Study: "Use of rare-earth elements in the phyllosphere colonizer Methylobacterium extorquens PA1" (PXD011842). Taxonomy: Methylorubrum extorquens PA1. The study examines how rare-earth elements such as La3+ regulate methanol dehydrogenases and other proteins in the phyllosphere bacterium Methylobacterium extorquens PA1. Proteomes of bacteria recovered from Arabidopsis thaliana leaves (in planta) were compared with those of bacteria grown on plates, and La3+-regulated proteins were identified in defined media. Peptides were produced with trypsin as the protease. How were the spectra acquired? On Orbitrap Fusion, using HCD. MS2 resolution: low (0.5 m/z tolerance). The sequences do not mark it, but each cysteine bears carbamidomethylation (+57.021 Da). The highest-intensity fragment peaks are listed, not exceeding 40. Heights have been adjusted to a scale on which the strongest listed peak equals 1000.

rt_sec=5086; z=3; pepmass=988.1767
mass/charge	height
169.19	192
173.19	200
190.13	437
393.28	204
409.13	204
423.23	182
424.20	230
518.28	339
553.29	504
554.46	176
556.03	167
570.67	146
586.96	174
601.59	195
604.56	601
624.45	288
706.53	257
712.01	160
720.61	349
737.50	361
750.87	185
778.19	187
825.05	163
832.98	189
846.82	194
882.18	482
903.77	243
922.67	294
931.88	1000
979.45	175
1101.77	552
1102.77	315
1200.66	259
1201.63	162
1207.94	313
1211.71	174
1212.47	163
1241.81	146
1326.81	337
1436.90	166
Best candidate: VVNPADLAHALPPLDPAAYDNALAGSPHR (good, 90%)
Mass error: -0.5 ppm
Intensity explained: 51%
Cleavages seen: 10 of 28
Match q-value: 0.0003
Neutral mass: 2961.508 Da
Annotated peaks: y3 409.13, y5 553.29, y6 624.45, y7 737.50, y11 1200.66, y14^2 720.61, y15^2 778.19, y18^2 931.88, y24^2 1241.81, b11 1101.77, b17^2 846.82, b18^2 882.18, b4-17 393.28, y9 or y18-18^2 922.67, y5 13C 554.46, b11 13C 1102.77, y11 13C 1201.63